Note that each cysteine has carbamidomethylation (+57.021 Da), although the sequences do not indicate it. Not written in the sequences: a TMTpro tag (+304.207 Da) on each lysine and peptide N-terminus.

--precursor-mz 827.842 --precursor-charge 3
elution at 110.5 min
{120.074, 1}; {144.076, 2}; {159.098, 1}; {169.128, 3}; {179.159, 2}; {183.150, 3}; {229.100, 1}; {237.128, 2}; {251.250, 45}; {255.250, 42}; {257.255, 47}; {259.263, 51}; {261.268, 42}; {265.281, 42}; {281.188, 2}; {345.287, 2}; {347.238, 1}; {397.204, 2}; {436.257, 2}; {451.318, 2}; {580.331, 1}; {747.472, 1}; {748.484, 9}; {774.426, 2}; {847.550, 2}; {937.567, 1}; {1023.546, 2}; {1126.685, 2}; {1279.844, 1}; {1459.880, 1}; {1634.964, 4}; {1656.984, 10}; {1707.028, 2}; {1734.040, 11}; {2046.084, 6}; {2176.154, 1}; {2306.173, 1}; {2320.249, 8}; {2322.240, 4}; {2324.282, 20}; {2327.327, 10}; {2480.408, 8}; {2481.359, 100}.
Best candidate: ESGPVVETVKVPLSK
Est. probability: 0.90
Other contenders: n/a
PTMs: only the fixed ones
Elemental formula: C94[13C]21H196N20[15N]6O32
Backbone bonds with an ion: 5 of 14
Stretches of unproven order: E1-V5, V6-V9, P12-S14
Peak assignments:
451.318  y(1)
748.484  y(4)
847.550  y(5)
1279.844  y(6)
774.426  b(5)
1634.964  b(10)
1734.040  b(11)

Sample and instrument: Taxon: Cricetulus griseus. The sample: run type: fraction series; strain: CHO-K1 GS; material: cells; extract: tryptic peptides, high pH reversed-phase fraction; fraction: fraction 3. Protease used: trypsin. The peptides were measured on timsTOF Pro.